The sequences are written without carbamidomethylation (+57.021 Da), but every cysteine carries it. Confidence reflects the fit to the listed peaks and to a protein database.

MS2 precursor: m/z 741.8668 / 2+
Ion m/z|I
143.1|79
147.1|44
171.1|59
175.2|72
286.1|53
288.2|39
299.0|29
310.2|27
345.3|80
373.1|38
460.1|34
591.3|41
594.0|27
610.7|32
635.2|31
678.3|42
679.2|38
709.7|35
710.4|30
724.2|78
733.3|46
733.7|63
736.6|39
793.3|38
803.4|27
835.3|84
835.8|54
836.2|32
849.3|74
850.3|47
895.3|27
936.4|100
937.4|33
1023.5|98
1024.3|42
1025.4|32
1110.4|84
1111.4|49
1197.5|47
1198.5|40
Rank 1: GLDSSSSGNSFVGLR
Confidence: 90%
Modified residues: none
Chemical formula: C61H99N19O24
Theoretical neutral mass: 1481.7110 Da
Precursor error: +5.4 ppm
Share of listed intensity explained: 59%
Bond coverage: 11 of 14
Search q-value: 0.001
Precursor neutral mass: 1481.719 Da
Termini: one end was not made by the enzyme
Ion assignments: a(2) 143.1, b(2) 171.1, y(1) 175.2, b(3) 286.1, y(2) 288.2, y(3) 345.3, b(4) 373.1, b(5) 460.1, y(5) 591.3, y(6) 678.3, y(8) 849.3, y(8) M+1 850.3, y(9) 936.4, y(9) M+1 937.4, y(10) 1023.5, y(10) M+1 1024.3, y(11) 1110.4, y(11) M+1 1111.4, y(12) 1197.5, y(12) M+1 1198.5

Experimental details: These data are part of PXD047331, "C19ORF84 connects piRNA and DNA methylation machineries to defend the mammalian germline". Organism of origin: Mus musculus. Peptides were produced with trypsin as the protease. These are HCD spectra acquired on Orbitrap Fusion Lumos. Fragment m/z values are accurate only to about 0.5.